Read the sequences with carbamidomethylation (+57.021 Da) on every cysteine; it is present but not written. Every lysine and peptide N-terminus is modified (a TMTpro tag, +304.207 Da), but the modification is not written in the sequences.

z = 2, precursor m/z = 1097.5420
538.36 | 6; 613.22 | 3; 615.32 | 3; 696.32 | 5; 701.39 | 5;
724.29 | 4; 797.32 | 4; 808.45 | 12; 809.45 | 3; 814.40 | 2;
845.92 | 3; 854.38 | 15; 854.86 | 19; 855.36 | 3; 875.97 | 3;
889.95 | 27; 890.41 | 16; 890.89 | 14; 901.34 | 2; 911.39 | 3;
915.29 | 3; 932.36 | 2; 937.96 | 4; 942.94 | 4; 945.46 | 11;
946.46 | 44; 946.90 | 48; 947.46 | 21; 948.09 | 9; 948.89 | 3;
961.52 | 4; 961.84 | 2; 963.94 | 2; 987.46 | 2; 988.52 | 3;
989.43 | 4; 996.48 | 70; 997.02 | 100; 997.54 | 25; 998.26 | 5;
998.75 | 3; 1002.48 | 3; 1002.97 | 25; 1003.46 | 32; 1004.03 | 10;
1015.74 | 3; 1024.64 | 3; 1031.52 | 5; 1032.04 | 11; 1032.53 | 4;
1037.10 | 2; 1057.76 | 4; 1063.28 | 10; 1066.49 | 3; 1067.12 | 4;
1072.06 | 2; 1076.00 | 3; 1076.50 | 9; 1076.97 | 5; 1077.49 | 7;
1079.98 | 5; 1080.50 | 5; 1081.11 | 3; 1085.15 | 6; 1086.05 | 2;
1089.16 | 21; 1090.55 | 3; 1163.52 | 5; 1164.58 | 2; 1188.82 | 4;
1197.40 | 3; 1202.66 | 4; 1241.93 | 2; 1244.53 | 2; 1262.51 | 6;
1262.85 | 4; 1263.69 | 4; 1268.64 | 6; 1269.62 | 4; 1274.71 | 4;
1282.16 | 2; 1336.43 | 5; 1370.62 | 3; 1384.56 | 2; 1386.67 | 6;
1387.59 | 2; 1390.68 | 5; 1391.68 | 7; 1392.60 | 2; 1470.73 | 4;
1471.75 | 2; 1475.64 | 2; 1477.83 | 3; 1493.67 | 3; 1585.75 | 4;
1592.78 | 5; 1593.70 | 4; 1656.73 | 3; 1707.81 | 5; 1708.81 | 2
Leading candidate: ENFLHMSVQSDDALLGN (99%)
Modified residues: only the fixed ones
Elemental formula: C88[13C]7H149N23[15N]2O32S
Calculated monoisotopic mass: 2193.0697 Da
Precursor error: -0.1 ppm
Intensity explained: 26%
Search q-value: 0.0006
Cleavage: one end was not made by the enzyme
Fragment matches:
946.90  b14++
1003.46  b15++
889.95  b13++
854.86  b12++
808.45  b4+
945.46  b5+
1076.50  b6+
1386.67  y13+
1262.51  b8+
1163.52  b7+
1390.68  b9+
1031.52  y10+
1707.81  b12+
1592.78  b11+
1593.70  b11+ iso1
809.45  b4+ iso1
1477.83  b10+
1244.53  b8-H2O+
1387.59  y13+ iso1
1164.58  b7+ iso1
1708.81  b12+ iso1
932.36  y9+

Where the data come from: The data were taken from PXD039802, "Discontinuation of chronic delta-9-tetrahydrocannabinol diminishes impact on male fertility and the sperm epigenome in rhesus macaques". Sample: Macaca mulatta. Conditions of this sample: run type: fraction series; material: seminal fluid; mixed conditions: pre-THC, moderate THC, heavy THC and post-discontinuation samples plus pooled reference. Digested with trypsin. Measurements were performed with Orbitrap Fusion as the instrument. MS2 resolution: low (0.5 m/z tolerance).